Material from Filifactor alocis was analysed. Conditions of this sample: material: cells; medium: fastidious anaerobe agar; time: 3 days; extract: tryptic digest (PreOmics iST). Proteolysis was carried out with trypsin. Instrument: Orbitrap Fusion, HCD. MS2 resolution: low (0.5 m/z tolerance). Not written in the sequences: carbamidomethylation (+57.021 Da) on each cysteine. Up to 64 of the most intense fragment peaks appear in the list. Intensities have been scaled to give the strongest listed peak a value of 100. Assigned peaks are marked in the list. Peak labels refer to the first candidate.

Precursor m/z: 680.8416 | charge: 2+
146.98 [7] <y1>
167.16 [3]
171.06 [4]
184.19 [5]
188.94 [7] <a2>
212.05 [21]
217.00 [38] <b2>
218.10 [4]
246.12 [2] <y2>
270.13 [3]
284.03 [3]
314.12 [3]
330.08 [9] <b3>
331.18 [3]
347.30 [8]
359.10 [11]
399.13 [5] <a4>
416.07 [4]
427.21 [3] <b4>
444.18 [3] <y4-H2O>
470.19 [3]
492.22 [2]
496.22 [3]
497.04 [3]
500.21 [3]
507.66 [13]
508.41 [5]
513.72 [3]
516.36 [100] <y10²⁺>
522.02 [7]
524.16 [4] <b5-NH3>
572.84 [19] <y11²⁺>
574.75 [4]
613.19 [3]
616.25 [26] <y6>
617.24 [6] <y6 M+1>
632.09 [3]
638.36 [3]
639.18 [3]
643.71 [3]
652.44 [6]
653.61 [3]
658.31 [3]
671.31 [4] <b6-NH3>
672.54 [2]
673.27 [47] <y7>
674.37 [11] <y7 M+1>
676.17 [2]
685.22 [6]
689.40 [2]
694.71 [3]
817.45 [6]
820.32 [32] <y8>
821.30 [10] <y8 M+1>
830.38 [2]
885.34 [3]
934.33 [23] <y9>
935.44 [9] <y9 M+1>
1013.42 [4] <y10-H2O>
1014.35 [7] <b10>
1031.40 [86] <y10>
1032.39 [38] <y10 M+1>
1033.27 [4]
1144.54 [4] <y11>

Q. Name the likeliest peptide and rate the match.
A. TDLPNFGPGDTVK
Certainty: confident
Competing matches: none found

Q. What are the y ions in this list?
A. y1, y2, y6, y7, y8, y9, y10 and y11.

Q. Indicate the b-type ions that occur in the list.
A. b2, b3, b4 and b10.

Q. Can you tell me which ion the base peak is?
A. The identity of the m/z 516.36 peak is y10²⁺: the last 10 residues (PNFGPGDTVK), charge 2+.

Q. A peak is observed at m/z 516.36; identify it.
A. For m/z 516.36, the assignment is y10²⁺: the last 10 residues (PNFGPGDTVK), charge 2+.